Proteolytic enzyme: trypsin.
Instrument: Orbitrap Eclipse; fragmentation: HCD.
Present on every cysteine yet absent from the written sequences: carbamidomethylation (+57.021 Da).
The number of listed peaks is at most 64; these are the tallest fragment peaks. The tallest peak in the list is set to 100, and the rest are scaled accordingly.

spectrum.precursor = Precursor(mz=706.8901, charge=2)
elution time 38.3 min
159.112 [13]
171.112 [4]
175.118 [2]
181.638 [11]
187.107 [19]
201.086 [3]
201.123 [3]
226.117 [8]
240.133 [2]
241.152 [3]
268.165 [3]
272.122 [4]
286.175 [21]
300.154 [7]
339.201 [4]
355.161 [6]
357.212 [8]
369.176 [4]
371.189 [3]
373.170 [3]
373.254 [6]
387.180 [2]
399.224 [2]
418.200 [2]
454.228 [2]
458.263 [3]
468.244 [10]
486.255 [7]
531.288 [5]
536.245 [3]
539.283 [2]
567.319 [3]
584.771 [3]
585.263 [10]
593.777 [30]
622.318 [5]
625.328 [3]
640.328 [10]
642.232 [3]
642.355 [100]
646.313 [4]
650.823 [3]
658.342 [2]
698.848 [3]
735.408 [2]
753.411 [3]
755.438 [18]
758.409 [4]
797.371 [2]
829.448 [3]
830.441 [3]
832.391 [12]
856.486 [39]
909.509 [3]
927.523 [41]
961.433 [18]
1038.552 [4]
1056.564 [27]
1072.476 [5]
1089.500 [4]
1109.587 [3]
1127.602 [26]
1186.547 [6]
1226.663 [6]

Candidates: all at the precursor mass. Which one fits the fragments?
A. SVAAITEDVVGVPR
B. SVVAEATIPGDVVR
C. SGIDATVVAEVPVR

Which one? B, SVVAEATIPGDVVR. Ion matches (b and y): 4 for A, 14 for B and 2 for C.

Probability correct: 0.99
Interpreted peaks:
  642.36 y6
  927.52 y9
  856.49 y8
  1056.56 y10
  1127.60 y11
  286.18 b3
  187.11 b2
  755.44 y7
  159.11 a2
  468.24 b5-H2O
  640.33 b7-H2O
  357.21 b4
  300.15 int(VAE)
  486.26 b5
  1226.66 y12
  373.25 y3
  171.11 int(VA)
  339.20 b4-H2O
  272.12 int(AEA)
  369.18 int(PGDV)
  1038.55 y10-H2O
  201.09 int(AE)
  1109.59 y11-H2O
  371.19 int(VAEA)
  753.41 b8-H2O
  625.33 y6-NH3
  268.17 b3-H2O
  373.17 int(AEAT)
  909.51 y9-H2O
  539.28 b6-H2O
  175.12 y1
  658.34 b7
  399.22 int(VVAE)
Probable second peptide in the scan: LDPQEWDINER (2+, m/z 707.83): y3 418.20, b4 454.23, y4 531.29, y5 646.31, y6 832.39, y7 961.43, y9 1186.55